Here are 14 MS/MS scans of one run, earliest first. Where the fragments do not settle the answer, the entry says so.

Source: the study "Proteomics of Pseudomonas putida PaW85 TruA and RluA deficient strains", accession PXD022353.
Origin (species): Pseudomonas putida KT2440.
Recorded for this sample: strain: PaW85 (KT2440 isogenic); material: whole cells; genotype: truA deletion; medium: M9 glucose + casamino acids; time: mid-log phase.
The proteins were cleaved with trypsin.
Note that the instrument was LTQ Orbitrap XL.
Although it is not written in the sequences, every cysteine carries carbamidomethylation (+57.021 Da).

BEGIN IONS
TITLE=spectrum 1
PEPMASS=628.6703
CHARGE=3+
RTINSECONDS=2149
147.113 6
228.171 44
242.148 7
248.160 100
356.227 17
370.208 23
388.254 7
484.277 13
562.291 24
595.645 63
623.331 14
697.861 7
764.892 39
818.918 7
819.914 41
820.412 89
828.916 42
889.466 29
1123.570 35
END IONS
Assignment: VKQYKNPHNGEVIETK, probability 0.90
Chemical formula: C83H134N24O26
Explained intensity: 90%
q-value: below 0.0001
Peak annotations:
147.113	y1 +K
248.160	y2 +T
889.466	y8
1123.570	y10 +PH
562.291	y10²⁺
764.892	y13²⁺ +YKN
828.916	y14²⁺ +Q
595.645	y15³⁺ +K
228.171	b2 +VK
356.227	b3 +Q
697.861	b12²⁺
818.918	b14²⁺ +IE
819.914	y14-H2O²⁺
820.412	y14-NH3²⁺

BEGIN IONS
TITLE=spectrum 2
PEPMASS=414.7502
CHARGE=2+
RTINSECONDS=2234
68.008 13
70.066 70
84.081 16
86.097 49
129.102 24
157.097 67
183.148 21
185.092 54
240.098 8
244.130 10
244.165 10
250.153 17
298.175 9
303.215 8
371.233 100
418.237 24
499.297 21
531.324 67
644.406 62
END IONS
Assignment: SPLIDRK, probability 0.50 / SPLLDRK, probability 0.50
Peak annotations for the first candidate:
303.215	y2 +RK
418.237	y3 +D
531.324	y4 +I
644.406	y5 +L
371.233	y6²⁺ +P
185.092	b2 +SP
298.175	b3 +L
129.102	y1-H2O
157.097	a2
70.066	P immonium
84.081	K-NH3 immonium
86.097	L/I immonium

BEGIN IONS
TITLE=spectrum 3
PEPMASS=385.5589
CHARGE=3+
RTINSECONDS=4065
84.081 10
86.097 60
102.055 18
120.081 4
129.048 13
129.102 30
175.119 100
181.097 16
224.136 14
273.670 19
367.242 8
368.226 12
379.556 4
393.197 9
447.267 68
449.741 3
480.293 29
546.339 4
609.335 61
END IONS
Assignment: (pyro)-QLRVEVGSKR, probability 0.90
Chemical formula: C49H87N17O15
Explained intensity: 81%
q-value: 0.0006
Peak annotations:
175.119	y1 +R
447.267	y4 +GSK
224.136	y4²⁺
546.339	y5 +V
273.670	y5²⁺
480.293	b4
609.335	b5 +E
379.556	prec-H2O³⁺
84.081	K-NH3 immonium
86.097	L/I immonium
102.055	E immonium

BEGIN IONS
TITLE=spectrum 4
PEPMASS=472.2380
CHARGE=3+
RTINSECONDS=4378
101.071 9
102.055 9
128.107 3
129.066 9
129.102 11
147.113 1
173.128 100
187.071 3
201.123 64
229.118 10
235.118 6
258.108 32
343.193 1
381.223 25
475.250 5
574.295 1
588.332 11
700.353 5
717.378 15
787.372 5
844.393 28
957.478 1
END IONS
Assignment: TVAGEIGSSTMPHK, probability 0.99
Chemical formula: C59H99N17O21S
Explained intensity: 85%
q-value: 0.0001
Peak annotations:
147.113	y1 +K
381.223	y3 +PH
787.372	y7
844.393	y8 +G
957.478	y9 +I
201.123	b2 +TV
129.102	y1-H2O
173.128	a2
101.071	internal AG-CO
129.066	internal AG
187.071	internal GE
235.118	internal PH
258.108	internal AGE
102.055	E immonium

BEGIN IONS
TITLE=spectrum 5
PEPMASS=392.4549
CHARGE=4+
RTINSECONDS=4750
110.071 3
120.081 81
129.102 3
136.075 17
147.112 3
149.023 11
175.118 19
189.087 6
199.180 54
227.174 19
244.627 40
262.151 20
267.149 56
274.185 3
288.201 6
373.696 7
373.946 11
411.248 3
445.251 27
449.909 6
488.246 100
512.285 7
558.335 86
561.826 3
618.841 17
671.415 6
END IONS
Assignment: GGSENVLRDEVHVR, probability 0.90
Chemical formula: C64H107N23O23
Explained intensity: 9%
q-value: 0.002
Peak annotations:
175.118	y1 +R
274.185	y2 +V
411.248	y3 +H
512.285	y8²⁺
561.826	y9²⁺ +V
618.841	y10²⁺ +N
110.071	H immonium

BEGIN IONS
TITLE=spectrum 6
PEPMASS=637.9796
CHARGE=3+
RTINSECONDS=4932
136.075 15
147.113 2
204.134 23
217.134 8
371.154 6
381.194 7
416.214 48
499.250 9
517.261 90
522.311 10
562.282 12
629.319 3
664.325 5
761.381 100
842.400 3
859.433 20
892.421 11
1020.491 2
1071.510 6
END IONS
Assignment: KTAGKDYQCVPFPGTDK, probability 0.90
Chemical formula: C84H130N22O27S
Explained intensity: 65%
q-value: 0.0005
Peak annotations:
147.113	y1 +K
517.261	y5
664.325	y6 +F
761.381	y7 +P
381.194	y7²⁺
1020.491	y9 +CV
892.421	y16²⁺
499.250	y5-H2O
371.154	internal PGTD
136.075	Y immonium

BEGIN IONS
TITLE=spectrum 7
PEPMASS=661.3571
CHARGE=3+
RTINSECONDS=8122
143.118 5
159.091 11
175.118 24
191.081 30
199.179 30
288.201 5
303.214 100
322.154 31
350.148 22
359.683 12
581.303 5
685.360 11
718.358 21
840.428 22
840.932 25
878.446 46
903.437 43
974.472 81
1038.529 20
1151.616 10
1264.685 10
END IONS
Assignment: LLWARPDGEILHYDKR, probability 0.90
Chemical formula: C91H140N26O24
Explained intensity: 60%
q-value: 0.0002
Peak annotations:
175.118	y1 +R
303.214	y2 +K
581.303	y4 +YD
718.358	y5 +H
359.683	y5²⁺
878.446	y14²⁺
1038.529	b9
1151.616	b10 +I
1264.685	b11 +L
840.428	b14²⁺ +HYD
199.179	a2
159.091	W immonium
840.932	b14²⁺ iso1

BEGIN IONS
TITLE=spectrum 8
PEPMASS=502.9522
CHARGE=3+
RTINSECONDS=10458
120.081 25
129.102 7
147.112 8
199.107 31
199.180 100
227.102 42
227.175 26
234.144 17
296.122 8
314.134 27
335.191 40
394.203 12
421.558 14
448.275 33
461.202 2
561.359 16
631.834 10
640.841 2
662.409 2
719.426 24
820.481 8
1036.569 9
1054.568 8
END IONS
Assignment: LLPESFTGTLITSK, probability 0.99
Chemical formula: C69H115N15O22
Explained intensity: 94%
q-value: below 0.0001
Peak annotations:
147.112	y1 +K
234.144	y2 +S
335.191	y3 +T
448.275	y4 +I
561.359	y5 +L
662.409	y6 +T
719.426	y7 +G
820.481	y8 +T
1054.568	y10 +SF
640.841	y12²⁺ +PE
227.175	b2 +LL
129.102	y1-H2O
1036.569	y10-H2O
631.834	y12-H2O²⁺
199.180	a2
199.107	internal PE-CO
227.102	internal PE
296.122	internal PES-H2O
314.134	internal PES
461.202	internal PESF
120.081	F immonium

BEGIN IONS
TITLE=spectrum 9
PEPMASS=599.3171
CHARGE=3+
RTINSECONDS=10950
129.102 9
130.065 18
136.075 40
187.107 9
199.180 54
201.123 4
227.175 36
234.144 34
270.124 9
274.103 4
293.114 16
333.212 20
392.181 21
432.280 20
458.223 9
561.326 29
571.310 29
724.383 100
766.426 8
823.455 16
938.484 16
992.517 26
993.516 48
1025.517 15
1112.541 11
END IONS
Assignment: ILASGELSSDVYEVVSK, probability 0.99
Chemical formula: C79H130N18O29
Explained intensity: 80%
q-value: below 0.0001
Peak annotations:
234.144	y2 +SK
333.212	y3 +V
432.280	y4 +V
561.326	y5 +E
724.383	y6 +Y
823.455	y7 +V
938.484	y8 +D
1025.517	y9 +S
1112.541	y10 +S
227.175	b2 +IL
571.310	b6
129.102	y1-H2O
199.180	a2
187.107	internal VS
201.123	internal LS
274.103	internal SGE
293.114	internal YE
392.181	internal VYE
136.075	Y immonium

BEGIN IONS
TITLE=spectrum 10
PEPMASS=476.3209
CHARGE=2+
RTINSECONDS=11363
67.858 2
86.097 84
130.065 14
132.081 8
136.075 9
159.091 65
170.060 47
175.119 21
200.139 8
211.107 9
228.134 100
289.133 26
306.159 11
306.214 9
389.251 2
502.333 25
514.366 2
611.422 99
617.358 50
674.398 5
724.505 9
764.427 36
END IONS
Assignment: LNIPLLIR, probability 0.85 / LNIPLLLR, probability 0.10
Chemical formula: C45H82N12O10
Explained intensity: 53%
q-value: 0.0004
Peak annotations for the first candidate:
175.119	y1 +R
514.366	y4 +LLI
611.422	y5 +P
306.214	y5²⁺
724.505	y6 +I
228.134	b2 +LN
211.107	b2-NH3
200.139	a2
86.097	L/I immonium

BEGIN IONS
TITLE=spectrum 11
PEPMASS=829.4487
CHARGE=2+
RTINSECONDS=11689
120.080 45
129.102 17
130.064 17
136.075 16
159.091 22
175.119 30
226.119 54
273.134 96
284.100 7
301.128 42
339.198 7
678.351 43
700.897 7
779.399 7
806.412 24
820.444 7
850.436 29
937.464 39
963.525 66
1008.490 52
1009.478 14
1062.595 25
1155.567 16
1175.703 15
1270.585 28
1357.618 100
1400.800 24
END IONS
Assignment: QEPQLVLAYAEQLR, probability 0.90
Chemical formula: C74H120N20O23
Explained intensity: 30%
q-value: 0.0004
Peak annotations:
175.119	y1 +R
779.399	y6
850.436	y7 +A
963.525	y8 +L
1062.595	y9 +V
1400.800	y12 +PQL
700.897	y12²⁺
678.351	b6-NH3
820.444	prec-H2O²⁺
136.075	Y immonium

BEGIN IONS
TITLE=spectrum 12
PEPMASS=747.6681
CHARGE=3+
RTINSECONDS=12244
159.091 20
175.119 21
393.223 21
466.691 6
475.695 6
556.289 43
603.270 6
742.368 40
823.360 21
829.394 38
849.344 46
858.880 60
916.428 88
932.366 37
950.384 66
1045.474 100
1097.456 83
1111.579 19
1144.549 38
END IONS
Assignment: RETDTMDTFVESSWYFAR, probability 0.99
Chemical formula: C99H141N25O33S
Explained intensity: 87%
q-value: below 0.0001
Peak annotations:
175.119	y1 +R
393.223	y3 +FA
556.289	y4 +Y
742.368	y5 +W
829.394	y6 +S
916.428	y7 +S
1045.474	y8 +E
1144.549	y9 +V
603.270	b5
849.344	b7 +MD
950.384	b8 +T
475.695	b8²⁺
1097.456	b9 +F
932.366	b8-H2O
466.691	b8-H2O²⁺
159.091	W immonium

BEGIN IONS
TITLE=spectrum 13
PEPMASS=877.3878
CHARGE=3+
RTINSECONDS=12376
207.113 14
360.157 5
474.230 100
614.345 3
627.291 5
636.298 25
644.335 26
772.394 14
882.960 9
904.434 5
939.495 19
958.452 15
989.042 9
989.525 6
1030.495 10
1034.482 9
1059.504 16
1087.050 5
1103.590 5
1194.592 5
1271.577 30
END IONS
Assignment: SFNGDDWLYFNPDTGEQGLPSDR, probability 0.90
Chemical formula: C116H160N30O41
Explained intensity: 73%
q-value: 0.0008
Peak annotations:
474.230	y4
644.335	y6 +GL
772.394	y7 +Q
958.452	y9 +GE
1059.504	y10 +T
1271.577	y12 +PD
636.298	y12²⁺
627.291	y12-H2O²⁺
207.113	a2

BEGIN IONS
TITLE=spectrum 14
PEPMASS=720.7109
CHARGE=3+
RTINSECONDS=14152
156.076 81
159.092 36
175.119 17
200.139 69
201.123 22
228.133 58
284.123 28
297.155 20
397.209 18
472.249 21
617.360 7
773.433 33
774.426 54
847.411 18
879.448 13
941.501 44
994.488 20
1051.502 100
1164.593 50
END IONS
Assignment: NISVPGELSVIGFDDIELSR, probability 0.90
Chemical formula: C95H154N24O33
Explained intensity: 62%
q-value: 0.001
Peak annotations:
175.119	y1 +R
617.360	y5
847.411	y7 +DD
994.488	y8 +F
1051.502	y9 +G
1164.593	y10 +I
228.133	b2 +NI
297.155	b3-H2O
397.209	b4-NH3
879.448	b9-H2O
200.139	a2
201.123	internal IS
284.123	internal PGE